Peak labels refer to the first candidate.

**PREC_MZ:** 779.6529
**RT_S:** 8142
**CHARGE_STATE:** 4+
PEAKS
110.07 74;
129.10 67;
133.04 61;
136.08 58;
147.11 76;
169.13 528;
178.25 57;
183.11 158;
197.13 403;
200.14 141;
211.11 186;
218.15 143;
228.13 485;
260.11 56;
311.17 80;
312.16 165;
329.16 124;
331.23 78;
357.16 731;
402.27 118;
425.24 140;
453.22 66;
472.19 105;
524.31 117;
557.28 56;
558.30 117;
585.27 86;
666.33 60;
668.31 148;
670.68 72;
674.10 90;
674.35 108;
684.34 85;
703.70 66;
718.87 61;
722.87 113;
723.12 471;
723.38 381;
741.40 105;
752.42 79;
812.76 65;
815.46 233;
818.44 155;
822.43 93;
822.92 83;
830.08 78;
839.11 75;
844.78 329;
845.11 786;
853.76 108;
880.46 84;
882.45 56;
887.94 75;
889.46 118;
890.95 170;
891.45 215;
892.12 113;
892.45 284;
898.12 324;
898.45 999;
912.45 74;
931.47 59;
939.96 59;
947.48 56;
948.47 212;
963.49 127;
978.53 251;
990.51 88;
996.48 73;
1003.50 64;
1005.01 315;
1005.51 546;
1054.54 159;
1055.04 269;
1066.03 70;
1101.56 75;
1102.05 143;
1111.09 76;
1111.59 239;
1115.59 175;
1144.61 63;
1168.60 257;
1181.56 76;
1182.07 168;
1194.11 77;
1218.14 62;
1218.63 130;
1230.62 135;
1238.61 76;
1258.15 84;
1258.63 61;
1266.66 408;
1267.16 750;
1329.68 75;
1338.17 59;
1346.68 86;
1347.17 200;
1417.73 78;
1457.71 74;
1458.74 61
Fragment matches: y(24)(3+) iso1 898.45, y(23)(3+) iso1 845.11, y(23)(2+) iso1 1267.16, int. PVC(+57.02) 357.16, y(18)(2+) iso1 1005.51, b(2) 228.13, y(23)(2+) 1266.66, y(23)(3+) 844.78, y(24)(3+) 898.12, y(18)(2+) 1005.01, y(19)(2+) iso1 1055.04, y(21)(2+) 1168.60, y(9) 978.53, y(8) 815.46, y(16)(2+) iso1 891.45, y(17)(2+) 948.47, y(24)(2+) iso1 1347.17, b(2)-NH3 211.11, y(10) 1115.59, y(16)(2+) 890.95, int. PVD 312.16, y(19)(2+) 1054.54, int. PVC(+57.02)PVD 668.31, y(2) 218.15, a(2) 200.14, int. PVDL 425.24, y(11) 1230.62, y(22)(2+) iso1 1218.63, y(26)(3+) 963.49, y(4) 402.27, int. PVDLV 524.31, y(10)(2+) 558.30, y(26)(4+) 722.87, int. C(+57.02)PVD 472.19, y(15)(2+) 822.43, b(27)(3+) 990.51, y(24)(2+) 1346.68, y(23)-NH3(2+) 1258.15, int. NPV 311.17, y(3) 331.23, y(1) 147.11, y(20)(2+) 1111.09, y(12) 1329.68, imm(H) 110.07, y(1)-H2O 129.10, y(22)(2+) 1218.14, imm(C(cam)) 133.04, y(24)-NH3(2+) 1338.17, y(17)-NH3(2+) 939.96, imm(Y) 136.08
Plausible peptides:
- INPVC(+57.02)PVDLVIDHSVQVDHYGNLEALAK (prob. 0.99)
Modifications: carbamidomethylation on C5 | Calculated monoisotopic mass: 3114.5808 Da | Mass error: +0.5 ppm | Matched intensity: 64% | Backbone bonds with an ion: 20 of 27 | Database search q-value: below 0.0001

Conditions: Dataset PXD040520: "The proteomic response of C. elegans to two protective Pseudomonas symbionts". Organism(s): Caenorhabditis elegans. enzyme=trypsin. MS2 spectra: HCD, acquired on Orbitrap Fusion Lumos.